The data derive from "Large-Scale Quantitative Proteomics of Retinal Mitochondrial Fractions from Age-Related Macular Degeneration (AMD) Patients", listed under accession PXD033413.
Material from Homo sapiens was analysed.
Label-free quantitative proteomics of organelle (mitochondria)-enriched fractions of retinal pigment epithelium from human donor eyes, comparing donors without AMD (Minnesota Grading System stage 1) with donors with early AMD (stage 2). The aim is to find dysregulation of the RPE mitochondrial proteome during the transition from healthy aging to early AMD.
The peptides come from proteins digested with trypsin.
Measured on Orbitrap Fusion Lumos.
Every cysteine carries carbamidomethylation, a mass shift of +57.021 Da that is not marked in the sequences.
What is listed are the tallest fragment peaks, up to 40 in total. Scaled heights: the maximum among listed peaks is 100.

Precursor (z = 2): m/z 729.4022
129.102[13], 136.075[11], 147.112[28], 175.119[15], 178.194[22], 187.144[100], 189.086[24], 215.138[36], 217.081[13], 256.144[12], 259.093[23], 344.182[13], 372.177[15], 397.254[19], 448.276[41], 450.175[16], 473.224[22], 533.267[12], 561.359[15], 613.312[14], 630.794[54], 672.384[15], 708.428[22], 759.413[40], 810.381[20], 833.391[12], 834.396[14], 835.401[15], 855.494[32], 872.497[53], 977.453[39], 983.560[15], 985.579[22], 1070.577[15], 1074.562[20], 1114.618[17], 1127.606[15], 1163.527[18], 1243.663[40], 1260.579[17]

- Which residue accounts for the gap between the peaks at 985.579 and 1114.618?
  Observed 129.039, residue mass 129.043, matched to glutamate (E).

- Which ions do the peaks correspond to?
  y1 = 147.112, y3 = 397.254, y5 = 672.384, y6 = 759.413, y7 = 872.497, y8 = 985.579, y9 = 1114.618, y10 = 1243.663, b2 = 215.138, b3 = 344.182, b4 = 473.224, y1-H2O = 129.102, a2 = 187.144, EE internal = 259.093, IEE internal = 372.177

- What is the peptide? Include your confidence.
  TIEEIISFQHLK [very strong]

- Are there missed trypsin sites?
  Count: 0.

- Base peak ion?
  Ion: a2. m/z: 187.144. Corresponds to the first 2 residues (TI), charge 1+, minus CO.

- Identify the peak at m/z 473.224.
  The annotation at m/z 473.224 is b4, which stands for the first 4 residues (TIEE), charge 1+.